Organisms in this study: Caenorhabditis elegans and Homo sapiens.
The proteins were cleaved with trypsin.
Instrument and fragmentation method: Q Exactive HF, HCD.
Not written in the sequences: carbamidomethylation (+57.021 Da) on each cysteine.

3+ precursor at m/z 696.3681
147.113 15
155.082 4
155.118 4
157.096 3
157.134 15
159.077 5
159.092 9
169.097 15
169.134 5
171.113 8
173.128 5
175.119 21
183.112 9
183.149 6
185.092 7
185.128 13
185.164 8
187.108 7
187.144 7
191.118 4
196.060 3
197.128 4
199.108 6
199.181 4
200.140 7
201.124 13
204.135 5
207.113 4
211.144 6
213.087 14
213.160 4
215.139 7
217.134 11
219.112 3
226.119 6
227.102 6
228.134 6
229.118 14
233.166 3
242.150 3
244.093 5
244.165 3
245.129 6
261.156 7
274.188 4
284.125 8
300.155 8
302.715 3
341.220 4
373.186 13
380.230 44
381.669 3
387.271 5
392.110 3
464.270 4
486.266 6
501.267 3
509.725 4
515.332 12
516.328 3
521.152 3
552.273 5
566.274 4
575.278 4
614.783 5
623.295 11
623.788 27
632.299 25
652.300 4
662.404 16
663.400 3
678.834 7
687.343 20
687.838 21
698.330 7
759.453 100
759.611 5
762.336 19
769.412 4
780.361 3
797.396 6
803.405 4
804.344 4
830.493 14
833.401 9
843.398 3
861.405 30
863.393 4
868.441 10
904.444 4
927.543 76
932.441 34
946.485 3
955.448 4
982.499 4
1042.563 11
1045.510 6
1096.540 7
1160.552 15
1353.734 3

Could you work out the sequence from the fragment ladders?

The precursor appears at m/z 696.3681 with charge 3+; its neutral mass is 2086.082 Da.

y ladder as read from the C-terminus, with water plus a proton (19.018) as the base:
y1 175.119: +156.101 = R
y2 274.188: +99.069 = V
y3 387.271: +113.083 = L/I
y4 515.332: +128.061 = Q
y5 662.404: +147.072 = F
y6 759.453: +97.049 = P
y7 830.493: +71.040 = A
y8 927.543: +97.050 = P
y9 1042.563: +115.020 = D
From: last y ion; to: whole peptide (MH+); difference: 1044.53 = an unassigned stretch

b series (read from the N-terminus; start 1.007, a proton):
b ion 762.336: +761.329 = an unassigned stretch
b ion 861.405: +99.069 = V
b ion 932.441: +71.036 = A
b ion 1160.552: +228.111 = a mass that would fit D + L/I, or E + V, or M + P

Joining the ladders at b 932.441 and y 1042.563: 113.09 = L/I

From these steps alone: <gap 761.329>VALDPAPFQLVR. I and L are not distinguished.

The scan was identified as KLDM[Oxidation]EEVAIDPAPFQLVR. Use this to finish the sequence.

The gap of 761.329 is KLDM[Oxidation]EE, calculated 761.327.
Its calculated mass is 2086.077 Da, and the precursor gives 2086.082.

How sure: 99%
Ions assigned: internal AI-CO (157.134), internal PA (169.097), internal VA (171.113), y1 (175.119), internal DP-CO (185.092), internal AI (185.128), internal LV-CO (185.164), internal LD-CO (201.124), internal DP (213.087), internal LV (213.160), internal PF-CO (217.134), internal LD (229.118), internal QL (242.150), internal PF (245.129), y2 (274.188), internal DPA (284.125), internal EVA (300.155), internal QLV (341.220), internal PFQ (373.186), y6(2+) (380.230), b6(2+) (381.669), y3 (387.271), internal DM[Oxidation]E (392.110), y8(2+) (464.270), y4 (515.332), internal DM[Oxidation]EE (521.152), y5 (662.404), y6 (759.453), b6 (762.336), y7 (830.493), b7-H2O (843.398), b7 (861.405), b8-CH4SO (868.441), a8 (904.444), y8 (927.543), b8 (932.441), y9 (1042.563), b10 (1160.552)